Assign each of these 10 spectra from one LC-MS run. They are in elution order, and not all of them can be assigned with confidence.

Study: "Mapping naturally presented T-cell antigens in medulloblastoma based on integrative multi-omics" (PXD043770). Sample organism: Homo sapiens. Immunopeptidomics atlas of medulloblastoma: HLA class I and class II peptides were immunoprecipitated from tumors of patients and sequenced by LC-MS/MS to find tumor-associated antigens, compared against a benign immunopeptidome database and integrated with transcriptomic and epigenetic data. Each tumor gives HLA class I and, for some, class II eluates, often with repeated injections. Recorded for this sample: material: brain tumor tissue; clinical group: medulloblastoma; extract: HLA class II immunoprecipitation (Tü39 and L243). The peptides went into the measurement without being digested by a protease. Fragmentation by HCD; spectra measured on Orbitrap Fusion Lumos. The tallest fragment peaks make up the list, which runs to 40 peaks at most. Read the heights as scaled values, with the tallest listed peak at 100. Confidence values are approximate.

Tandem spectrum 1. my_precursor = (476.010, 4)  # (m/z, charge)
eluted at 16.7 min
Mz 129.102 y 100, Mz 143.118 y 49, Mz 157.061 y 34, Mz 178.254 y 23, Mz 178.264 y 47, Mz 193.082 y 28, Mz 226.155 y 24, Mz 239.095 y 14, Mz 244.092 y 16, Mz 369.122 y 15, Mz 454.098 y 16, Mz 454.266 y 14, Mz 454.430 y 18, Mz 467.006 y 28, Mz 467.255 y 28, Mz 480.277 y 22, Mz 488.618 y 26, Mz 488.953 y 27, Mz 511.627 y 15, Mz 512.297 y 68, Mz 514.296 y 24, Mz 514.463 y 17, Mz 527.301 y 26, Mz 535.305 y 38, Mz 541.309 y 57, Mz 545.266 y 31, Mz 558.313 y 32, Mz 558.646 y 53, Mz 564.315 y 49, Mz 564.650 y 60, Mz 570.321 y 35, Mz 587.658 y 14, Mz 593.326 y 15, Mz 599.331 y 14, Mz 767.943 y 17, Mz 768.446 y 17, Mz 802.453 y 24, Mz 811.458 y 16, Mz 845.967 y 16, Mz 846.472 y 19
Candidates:
1. REGTTPKPKRAAVAASSSS (0.80)
Explained peaks:
Mz 129.102 y 100 ann ?, Mz 143.118 y 49 ann ?, Mz 157.061 y 34 ann ?, Mz 178.254 y 23 ann ?, Mz 178.264 y 47 ann ?, Mz 193.082 y 28 ann y2, Mz 226.155 y 24 ann ?, Mz 239.095 y 14 ann ?, Mz 244.092 y 16 ann ?, Mz 369.122 y 15 ann ?, Mz 454.098 y 16 ann ?, Mz 454.266 y 14 ann ?, Mz 454.430 y 18 ann ?, Mz 467.006 y 28 ann ?, Mz 467.255 y 28 ann ?, Mz 480.277 y 22 ann ?, Mz 488.618 y 26 ann b14(3+), Mz 488.953 y 27 ann b14(3+) 13C, Mz 511.627 y 15 ann ?, Mz 512.297 y 68 ann b15(3+), Mz 514.296 y 24 ann ?, Mz 514.463 y 17 ann ?, Mz 527.301 y 26 ann ?, Mz 535.305 y 38 ann ?, Mz 541.309 y 57 ann b16(3+), Mz 545.266 y 31 ann b5, Mz 558.313 y 32 ann ?, Mz 558.646 y 53 ann ?, Mz 564.315 y 49 ann ?, Mz 564.650 y 60 ann ?, Mz 570.321 y 35 ann b17(3+), Mz 587.658 y 14 ann ?, Mz 593.326 y 15 ann ?, Mz 599.331 y 14 ann b18(3+), Mz 767.943 y 17 ann b15(2+), Mz 768.446 y 17 ann b15(2+) 13C, Mz 802.453 y 24 ann b16-18(2+), Mz 811.458 y 16 ann b16(2+), Mz 845.967 y 16 ann b17-18(2+), Mz 846.472 y 19 ann b17-18(2+) 13C

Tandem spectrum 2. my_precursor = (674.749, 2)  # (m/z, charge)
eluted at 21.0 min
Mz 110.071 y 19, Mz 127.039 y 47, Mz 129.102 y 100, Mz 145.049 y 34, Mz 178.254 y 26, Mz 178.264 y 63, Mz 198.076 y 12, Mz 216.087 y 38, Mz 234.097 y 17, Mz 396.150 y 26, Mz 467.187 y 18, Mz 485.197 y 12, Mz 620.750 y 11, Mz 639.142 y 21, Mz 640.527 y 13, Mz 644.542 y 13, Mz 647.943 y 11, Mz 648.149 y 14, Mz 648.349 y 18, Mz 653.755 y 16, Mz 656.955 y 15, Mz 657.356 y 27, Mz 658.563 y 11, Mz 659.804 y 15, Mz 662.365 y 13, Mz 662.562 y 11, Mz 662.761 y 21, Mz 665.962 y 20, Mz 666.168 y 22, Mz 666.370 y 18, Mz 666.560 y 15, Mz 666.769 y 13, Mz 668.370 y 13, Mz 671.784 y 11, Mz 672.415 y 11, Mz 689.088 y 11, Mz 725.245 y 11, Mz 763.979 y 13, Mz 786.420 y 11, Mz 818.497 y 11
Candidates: unknown

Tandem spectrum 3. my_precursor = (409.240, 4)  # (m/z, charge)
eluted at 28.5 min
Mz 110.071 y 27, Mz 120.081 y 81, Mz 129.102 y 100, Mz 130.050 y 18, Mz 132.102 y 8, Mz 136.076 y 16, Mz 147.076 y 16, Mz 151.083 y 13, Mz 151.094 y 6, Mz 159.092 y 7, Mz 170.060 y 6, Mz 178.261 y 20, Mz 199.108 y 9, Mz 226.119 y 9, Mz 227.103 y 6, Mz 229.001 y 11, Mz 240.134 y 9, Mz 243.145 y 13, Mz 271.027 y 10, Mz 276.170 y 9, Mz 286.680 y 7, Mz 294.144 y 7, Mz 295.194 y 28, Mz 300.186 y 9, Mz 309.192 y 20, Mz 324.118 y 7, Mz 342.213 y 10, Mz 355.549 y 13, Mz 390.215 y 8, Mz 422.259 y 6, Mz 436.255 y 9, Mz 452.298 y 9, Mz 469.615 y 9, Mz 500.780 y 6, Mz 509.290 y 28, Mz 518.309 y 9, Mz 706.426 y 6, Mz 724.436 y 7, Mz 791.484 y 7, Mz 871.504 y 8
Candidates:
1. FKNKVPEKQKLFQ (0.95)
Explained peaks:
Mz 110.071 y 27 ann ?, Mz 120.081 y 81 ann imm. F, Mz 129.102 y 100 ann ?, Mz 130.050 y 18 ann y1-17, Mz 132.102 y 8 ann ?, Mz 136.076 y 16 ann ?, Mz 147.076 y 16 ann y1, Mz 151.083 y 13 ann ?, Mz 151.094 y 6 ann ?, Mz 159.092 y 7 ann ?, Mz 170.060 y 6 ann ?, Mz 178.261 y 20 ann ?, Mz 199.108 y 9 ann ?, Mz 226.119 y 9 ann ?, Mz 227.103 y 6 ann ?, Mz 229.001 y 11 ann ?, Mz 240.134 y 9 ann ?, Mz 243.145 y 13 ann ?, Mz 271.027 y 10 ann ?, Mz 276.170 y 9 ann b2, Mz 286.680 y 7 ann ?, Mz 294.144 y 7 ann y2, Mz 295.194 y 28 ann ?, Mz 300.186 y 9 ann b5-18(2+), Mz 309.192 y 20 ann b5(2+), Mz 324.118 y 7 ann ?, Mz 342.213 y 10 ann internal-NKV, Mz 355.549 y 13 ann ?, Mz 390.215 y 8 ann b3, Mz 422.259 y 6 ann ?, Mz 436.255 y 9 ann ?, Mz 452.298 y 9 ann ?, Mz 469.615 y 9 ann ?, Mz 500.780 y 6 ann y8-17(2+), Mz 509.290 y 28 ann y8(2+), Mz 518.309 y 9 ann b4, Mz 706.426 y 6 ann ?, Mz 724.436 y 7 ann internal-PEKQKL, Mz 791.484 y 7 ann y6, Mz 871.504 y 8 ann ?

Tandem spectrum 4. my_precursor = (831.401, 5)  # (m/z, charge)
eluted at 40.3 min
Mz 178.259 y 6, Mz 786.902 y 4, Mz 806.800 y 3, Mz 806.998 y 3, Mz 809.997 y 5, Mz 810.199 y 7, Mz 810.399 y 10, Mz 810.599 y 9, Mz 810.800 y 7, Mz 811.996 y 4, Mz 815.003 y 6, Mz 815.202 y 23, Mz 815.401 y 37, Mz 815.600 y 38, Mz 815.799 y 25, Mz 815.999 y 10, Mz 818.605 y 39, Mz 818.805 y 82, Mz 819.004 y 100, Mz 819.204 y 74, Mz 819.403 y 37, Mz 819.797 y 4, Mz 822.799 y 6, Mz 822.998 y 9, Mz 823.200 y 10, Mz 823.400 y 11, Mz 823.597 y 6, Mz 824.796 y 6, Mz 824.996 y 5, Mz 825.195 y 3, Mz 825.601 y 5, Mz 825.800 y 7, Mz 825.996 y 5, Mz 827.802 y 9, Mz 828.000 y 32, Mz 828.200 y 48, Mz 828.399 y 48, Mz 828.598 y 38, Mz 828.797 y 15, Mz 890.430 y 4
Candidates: unknown

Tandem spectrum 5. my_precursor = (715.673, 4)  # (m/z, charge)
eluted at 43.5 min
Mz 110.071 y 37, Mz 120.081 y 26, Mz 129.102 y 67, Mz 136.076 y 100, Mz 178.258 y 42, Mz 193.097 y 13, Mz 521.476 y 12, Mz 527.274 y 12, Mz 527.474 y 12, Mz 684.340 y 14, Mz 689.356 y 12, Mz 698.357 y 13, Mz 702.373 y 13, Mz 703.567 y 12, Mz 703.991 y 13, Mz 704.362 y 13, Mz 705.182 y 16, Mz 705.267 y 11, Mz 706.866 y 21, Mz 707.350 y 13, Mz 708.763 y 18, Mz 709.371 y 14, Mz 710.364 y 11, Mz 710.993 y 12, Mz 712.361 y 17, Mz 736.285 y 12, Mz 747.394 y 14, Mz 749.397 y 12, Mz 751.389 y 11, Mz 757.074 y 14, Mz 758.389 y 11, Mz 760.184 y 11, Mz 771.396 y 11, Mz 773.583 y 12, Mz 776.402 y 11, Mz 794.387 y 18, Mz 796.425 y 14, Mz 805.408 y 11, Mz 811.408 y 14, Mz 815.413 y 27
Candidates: no confident match

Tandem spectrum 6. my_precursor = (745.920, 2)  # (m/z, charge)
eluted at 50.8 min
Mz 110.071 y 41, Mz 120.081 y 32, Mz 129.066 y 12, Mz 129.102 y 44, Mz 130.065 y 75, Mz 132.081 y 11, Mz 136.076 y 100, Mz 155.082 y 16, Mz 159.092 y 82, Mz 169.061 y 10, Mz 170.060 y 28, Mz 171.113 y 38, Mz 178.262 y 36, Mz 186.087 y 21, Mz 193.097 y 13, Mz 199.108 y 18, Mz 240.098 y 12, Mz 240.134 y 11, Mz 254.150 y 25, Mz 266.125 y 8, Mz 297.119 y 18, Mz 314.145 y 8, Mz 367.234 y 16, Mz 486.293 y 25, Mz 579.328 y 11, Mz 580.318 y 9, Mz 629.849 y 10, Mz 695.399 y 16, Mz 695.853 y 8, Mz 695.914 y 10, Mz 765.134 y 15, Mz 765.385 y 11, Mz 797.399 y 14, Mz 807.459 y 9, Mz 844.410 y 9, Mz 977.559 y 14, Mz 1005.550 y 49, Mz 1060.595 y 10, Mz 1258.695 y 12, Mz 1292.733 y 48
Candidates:
1. TPPSLARNPAPGVLT (0.90)
Explained peaks:
Mz 110.071 y 41 ann ?, Mz 120.081 y 32 ann ?, Mz 129.066 y 12 ann ?, Mz 129.102 y 44 ann ?, Mz 130.065 y 75 ann ?, Mz 132.081 y 11 ann ?, Mz 136.076 y 100 ann ?, Mz 155.082 y 16 ann ?, Mz 159.092 y 82 ann ?, Mz 169.061 y 10 ann ?, Mz 170.060 y 28 ann ?, Mz 171.113 y 38 ann a2, Mz 178.262 y 36 ann ?, Mz 186.087 y 21 ann ?, Mz 193.097 y 13 ann ?, Mz 199.108 y 18 ann b2, Mz 240.098 y 12 ann ?, Mz 240.134 y 11 ann ?, Mz 254.150 y 25 ann internal-PGV, Mz 266.125 y 8 ann ?, Mz 297.119 y 18 ann ?, Mz 314.145 y 8 ann ?, Mz 367.234 y 16 ann internal-PGVL, Mz 486.293 y 25 ann y5, Mz 579.328 y 11 ann ?, Mz 580.318 y 9 ann b12(2+), Mz 629.849 y 10 ann b13(2+), Mz 695.399 y 16 ann y14(2+), Mz 695.853 y 8 ann ?, Mz 695.914 y 10 ann ?, Mz 765.134 y 15 ann ?, Mz 765.385 y 11 ann ?, Mz 797.399 y 14 ann ?, Mz 807.459 y 9 ann ?, Mz 844.410 y 9 ann ?, Mz 977.559 y 14 ann y10-18, Mz 1005.550 y 49 ann b10, Mz 1060.595 y 10 ann ?, Mz 1258.695 y 12 ann b13, Mz 1292.733 y 48 ann y13

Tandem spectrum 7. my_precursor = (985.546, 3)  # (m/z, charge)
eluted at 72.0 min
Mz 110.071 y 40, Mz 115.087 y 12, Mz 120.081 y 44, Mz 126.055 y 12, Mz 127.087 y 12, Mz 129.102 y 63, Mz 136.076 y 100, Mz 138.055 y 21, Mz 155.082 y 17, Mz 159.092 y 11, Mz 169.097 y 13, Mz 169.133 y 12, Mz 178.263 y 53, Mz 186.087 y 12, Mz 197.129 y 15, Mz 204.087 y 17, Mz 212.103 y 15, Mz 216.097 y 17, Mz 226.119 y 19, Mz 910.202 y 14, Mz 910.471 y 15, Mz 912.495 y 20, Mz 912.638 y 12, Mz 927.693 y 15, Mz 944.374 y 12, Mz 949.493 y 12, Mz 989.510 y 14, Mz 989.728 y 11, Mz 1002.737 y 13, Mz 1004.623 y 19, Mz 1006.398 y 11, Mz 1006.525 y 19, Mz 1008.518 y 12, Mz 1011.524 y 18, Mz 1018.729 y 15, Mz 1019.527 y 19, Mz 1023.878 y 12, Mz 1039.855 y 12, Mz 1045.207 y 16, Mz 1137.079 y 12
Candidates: unidentified

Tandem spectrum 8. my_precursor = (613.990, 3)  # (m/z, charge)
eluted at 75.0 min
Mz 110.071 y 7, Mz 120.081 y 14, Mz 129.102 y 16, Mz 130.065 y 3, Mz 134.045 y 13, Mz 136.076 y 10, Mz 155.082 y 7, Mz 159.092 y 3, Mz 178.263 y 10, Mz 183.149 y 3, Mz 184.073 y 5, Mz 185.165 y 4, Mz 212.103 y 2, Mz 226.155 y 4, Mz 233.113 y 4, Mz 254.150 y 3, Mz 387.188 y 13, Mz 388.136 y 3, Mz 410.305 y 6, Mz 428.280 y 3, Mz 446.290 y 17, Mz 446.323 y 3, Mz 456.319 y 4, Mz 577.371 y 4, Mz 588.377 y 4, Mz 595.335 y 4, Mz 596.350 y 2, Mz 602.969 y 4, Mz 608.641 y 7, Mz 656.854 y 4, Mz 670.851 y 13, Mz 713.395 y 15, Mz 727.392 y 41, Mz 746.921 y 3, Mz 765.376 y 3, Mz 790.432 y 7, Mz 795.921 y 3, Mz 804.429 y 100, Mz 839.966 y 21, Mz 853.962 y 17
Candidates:
1. DSDDVRQAARLLLPGVD (0.90)
Explained peaks:
Mz 110.071 y 7 ann ?, Mz 120.081 y 14 ann ?, Mz 129.102 y 16 ann ?, Mz 130.065 y 3 ann ?, Mz 134.045 y 13 ann y1, Mz 136.076 y 10 ann ?, Mz 155.082 y 7 ann internal-PG, Mz 159.092 y 3 ann ?, Mz 178.263 y 10 ann ?, Mz 183.149 y 3 ann ?, Mz 184.073 y 5 ann ?, Mz 185.165 y 4 ann ?, Mz 212.103 y 2 ann ?, Mz 226.155 y 4 ann ?, Mz 233.113 y 4 ann y2, Mz 254.150 y 3 ann internal-PGV, Mz 387.188 y 13 ann y4, Mz 388.136 y 3 ann ?, Mz 410.305 y 6 ann ?, Mz 428.280 y 3 ann ?, Mz 446.290 y 17 ann ?, Mz 446.323 y 3 ann ?, Mz 456.319 y 4 ann ?, Mz 577.371 y 4 ann ?, Mz 588.377 y 4 ann ?, Mz 595.335 y 4 ann ?, Mz 596.350 y 2 ann ?, Mz 602.969 y 4 ann ?, Mz 608.641 y 7 ann ?, Mz 656.854 y 4 ann ?, Mz 670.851 y 13 ann b12(2+), Mz 713.395 y 15 ann ?, Mz 727.392 y 41 ann b13(2+), Mz 746.921 y 3 ann ?, Mz 765.376 y 3 ann ?, Mz 790.432 y 7 ann ?, Mz 795.921 y 3 ann b15-17(2+), Mz 804.429 y 100 ann b15(2+), Mz 839.966 y 21 ann ?, Mz 853.962 y 17 ann b16(2+)

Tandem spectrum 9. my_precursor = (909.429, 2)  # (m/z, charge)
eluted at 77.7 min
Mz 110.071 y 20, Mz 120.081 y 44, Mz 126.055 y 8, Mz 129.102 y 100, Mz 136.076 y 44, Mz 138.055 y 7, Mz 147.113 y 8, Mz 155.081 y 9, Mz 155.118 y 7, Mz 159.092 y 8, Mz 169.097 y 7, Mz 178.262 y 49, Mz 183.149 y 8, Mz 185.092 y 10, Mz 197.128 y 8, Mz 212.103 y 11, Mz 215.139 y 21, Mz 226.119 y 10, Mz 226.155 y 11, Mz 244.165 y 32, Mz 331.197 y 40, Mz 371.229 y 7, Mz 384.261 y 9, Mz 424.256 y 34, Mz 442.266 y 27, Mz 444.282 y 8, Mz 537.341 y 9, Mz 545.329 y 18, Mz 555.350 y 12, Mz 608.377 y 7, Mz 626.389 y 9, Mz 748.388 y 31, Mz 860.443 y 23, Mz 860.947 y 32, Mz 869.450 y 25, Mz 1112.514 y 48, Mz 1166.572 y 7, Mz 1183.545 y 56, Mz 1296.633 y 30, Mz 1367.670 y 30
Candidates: no peptide assigned

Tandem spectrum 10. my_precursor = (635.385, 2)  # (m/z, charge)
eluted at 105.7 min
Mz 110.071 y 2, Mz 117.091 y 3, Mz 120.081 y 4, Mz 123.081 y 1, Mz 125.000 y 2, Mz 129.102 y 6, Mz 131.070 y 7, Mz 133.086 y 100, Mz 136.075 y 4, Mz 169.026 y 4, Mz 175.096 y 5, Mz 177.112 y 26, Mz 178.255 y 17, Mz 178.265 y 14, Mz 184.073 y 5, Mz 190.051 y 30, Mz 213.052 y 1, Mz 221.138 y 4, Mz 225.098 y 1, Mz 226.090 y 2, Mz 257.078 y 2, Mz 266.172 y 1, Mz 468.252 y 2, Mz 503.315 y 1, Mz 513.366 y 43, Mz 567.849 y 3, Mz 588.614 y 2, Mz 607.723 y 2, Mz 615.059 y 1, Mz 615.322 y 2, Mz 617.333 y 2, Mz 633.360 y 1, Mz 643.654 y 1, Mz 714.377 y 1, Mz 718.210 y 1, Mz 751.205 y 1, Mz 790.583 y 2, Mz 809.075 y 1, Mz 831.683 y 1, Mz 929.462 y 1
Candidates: no confident match